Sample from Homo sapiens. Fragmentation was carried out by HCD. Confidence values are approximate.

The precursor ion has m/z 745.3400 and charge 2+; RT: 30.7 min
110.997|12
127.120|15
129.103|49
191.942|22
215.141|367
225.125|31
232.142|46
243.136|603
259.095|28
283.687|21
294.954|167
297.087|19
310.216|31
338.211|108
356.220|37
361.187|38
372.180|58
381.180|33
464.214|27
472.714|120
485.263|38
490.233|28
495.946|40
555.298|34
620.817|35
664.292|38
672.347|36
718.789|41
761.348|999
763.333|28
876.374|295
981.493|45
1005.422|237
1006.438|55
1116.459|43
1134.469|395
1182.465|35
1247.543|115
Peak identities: 232.142 (y2), 361.187 (y3), 490.233 (y4), 664.292 (y6), 761.348 (y7), 381.180 (y7++), 876.374 (y8), 1005.422 (y9), 1134.469 (y10), 1247.543 (y11), 243.136 (b2), 356.220 (b3), 485.263 (b4), 1116.459 (y10-H2O), 225.125 (b2-H2O), 338.211 (b3-H2O), 215.141 (a2), 259.095 (int(EE)), 372.180 (int(IEE))
Best match: ELIEEDPSSEEGR
Certainty: very strong, 99%
Chemical formula: C60H96N16O28
Intensity explained: 81%
Protein match: Retroviral-like aspartic protease 1 (ASPRV1, Q53RT3)
Species: Homo sapiens
Measured neutral mass: 1488.665 Da